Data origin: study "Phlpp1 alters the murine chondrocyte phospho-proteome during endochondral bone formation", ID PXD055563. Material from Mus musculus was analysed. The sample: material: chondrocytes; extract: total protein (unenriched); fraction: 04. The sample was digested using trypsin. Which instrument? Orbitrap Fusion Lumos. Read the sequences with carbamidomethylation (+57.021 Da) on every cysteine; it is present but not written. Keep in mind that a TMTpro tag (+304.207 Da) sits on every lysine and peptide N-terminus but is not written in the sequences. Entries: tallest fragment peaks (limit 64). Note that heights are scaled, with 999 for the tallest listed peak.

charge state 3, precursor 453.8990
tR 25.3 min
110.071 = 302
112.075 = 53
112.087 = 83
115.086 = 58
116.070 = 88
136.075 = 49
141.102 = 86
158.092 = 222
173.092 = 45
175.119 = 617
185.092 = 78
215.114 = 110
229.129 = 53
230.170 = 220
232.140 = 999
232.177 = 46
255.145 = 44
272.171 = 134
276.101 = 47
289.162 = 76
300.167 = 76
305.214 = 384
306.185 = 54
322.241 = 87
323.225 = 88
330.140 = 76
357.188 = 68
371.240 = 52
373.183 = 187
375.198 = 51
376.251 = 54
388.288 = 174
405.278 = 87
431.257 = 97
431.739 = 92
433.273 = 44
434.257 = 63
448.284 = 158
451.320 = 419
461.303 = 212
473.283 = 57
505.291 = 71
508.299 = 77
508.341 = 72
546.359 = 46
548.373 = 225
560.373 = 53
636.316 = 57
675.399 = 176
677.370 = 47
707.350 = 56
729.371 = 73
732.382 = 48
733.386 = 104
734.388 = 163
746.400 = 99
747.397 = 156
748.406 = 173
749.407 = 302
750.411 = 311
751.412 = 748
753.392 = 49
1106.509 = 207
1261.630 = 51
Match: ESDSEHVPR [99%]
Elemental formula: C50[13C]7H91N15[15N]2O21
Theoretical neutral mass: 1358.6751 Da
Mass error: +0.1 ppm
Intensity explained: 22%
Bonds covered: 6 of 8
Organism: Mus musculus
Measured neutral mass: 1358.675 Da
Order not shown by the fragments: S2-D3, S4-E5
Peak identities: y1 +R at 175.119, y2 +P at 272.171, y3 +V at 371.240, y4 +H at 508.299, b1 +E at 434.257, b3 +SD at 636.316, y1-NH3 at 158.092, y2-NH3 at 255.145, y6-NH3 at 707.350, imm. H at 110.071, imm. R-NH3 at 112.087, intact tag at 305.214